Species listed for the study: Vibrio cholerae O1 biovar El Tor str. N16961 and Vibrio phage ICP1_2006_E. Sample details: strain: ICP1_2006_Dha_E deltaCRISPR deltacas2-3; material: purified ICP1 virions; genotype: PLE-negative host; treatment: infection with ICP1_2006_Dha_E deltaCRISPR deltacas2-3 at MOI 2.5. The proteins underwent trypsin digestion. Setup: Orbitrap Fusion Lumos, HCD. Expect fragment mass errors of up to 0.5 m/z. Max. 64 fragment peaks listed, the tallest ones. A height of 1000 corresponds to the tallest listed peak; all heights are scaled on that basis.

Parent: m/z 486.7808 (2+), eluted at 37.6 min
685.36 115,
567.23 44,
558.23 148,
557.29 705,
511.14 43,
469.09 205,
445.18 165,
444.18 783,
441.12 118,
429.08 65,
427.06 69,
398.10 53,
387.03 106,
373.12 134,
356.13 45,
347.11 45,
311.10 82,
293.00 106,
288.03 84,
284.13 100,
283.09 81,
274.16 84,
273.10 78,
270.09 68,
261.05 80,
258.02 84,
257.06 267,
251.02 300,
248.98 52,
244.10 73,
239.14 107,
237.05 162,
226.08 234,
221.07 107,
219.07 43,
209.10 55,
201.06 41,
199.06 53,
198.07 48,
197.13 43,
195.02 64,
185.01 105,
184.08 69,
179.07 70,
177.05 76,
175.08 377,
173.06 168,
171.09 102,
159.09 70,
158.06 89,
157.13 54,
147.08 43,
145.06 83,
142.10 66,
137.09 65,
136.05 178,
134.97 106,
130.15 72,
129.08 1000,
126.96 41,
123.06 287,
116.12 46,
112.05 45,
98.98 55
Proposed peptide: DGDKIAVVR (0.99)
PTMs: none
Formula: C41H73N13O14
Calculated monoisotopic mass: 971.5400 Da
Precursor error: +7.2 ppm
Matched intensity: 38%
Cleavages seen: 7 of 8
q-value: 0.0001
Neutral mass: 971.547 Da
Residues the ladder does not order: D1-G2
Fragment matches: 145.06 [a2], 173.06 [b2], 175.08 [y1], 257.06 [y2-NH3], 274.16 [y2], 288.03 [b3], 356.13 [y3-NH3], 373.12 [y3], 398.10 [b4-H2O], 444.18 [y4], 445.18 [y4 13C], 511.14 [b5-H2O], 557.29 [y5], 558.23 [y5 13C], 685.36 [y6]